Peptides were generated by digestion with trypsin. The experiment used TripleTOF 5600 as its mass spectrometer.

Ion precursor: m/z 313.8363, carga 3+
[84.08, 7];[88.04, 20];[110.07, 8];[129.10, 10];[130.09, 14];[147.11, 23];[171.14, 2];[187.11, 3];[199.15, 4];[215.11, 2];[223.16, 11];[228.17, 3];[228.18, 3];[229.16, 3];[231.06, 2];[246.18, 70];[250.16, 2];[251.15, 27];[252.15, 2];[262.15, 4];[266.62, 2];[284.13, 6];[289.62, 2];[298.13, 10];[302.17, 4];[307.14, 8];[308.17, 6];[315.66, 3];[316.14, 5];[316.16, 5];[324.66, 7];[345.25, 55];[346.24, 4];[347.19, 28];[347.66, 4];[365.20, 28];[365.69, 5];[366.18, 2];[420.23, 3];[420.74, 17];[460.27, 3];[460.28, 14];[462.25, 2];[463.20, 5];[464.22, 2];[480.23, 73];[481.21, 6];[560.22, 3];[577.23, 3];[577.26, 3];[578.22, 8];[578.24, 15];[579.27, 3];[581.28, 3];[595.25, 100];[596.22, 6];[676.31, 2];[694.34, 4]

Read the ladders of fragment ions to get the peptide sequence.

The precursor m/z of 313.8363 at charge 3+ translates to a neutral mass of 938.487 Da.

For the y series, read from the C-terminus and start from water plus a proton (19.018):
y1 147.11: +128.09 = K
y2 246.18: +99.07 = V
y3 345.25: +99.07 = V
y4 460.28: +115.03 = D
Last y ion to MH+: 479.21 = a stretch that the mass alone does not identify

b series, read from the N-terminus, starting from a proton (1.007):
b2 251.15: +250.14 = possibly H + L/I
b3 365.20: +114.05 = N
b4 480.23: +115.03 = D
b5 595.25: +115.02 = D
b6 694.34: +99.09 = V
Subtracting water and the last b ion from MH+: 227.14 = possibly A + R, or K + V, or L/I + N, or Q + V

So far the sequence reads <gap 250.14>NDDVVK, with masses in place of the unread parts.

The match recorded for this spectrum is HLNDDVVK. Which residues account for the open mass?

HL weighs 250.143, for the gap of 250.14.
Its calculated mass is 938.482 Da, and the precursor gives 938.487.

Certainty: confident, 99%
Ion assignments: 147.11 y1; 246.18 y2; 345.25 y3; 460.28 y4; 251.15 b2; 365.20 b3; 480.23 b4; 595.25 b5; 298.13 b5^2+; 694.34 b6; 347.66 b6^2+; 130.09 y1-NH3; 229.16 y2-NH3; 347.19 b3-H2O; 463.20 b4-NH3; 577.23 b5-H2O; 578.22 b5-NH3; 676.31 b6-H2O; 223.16 a2; 308.17 p-NH3^3+; 187.11 int. DV-CO; 199.15 int. VV; 215.11 int. DV; 231.06 int. DD; 84.08 imm K-NH3; 88.04 imm D; 110.07 imm H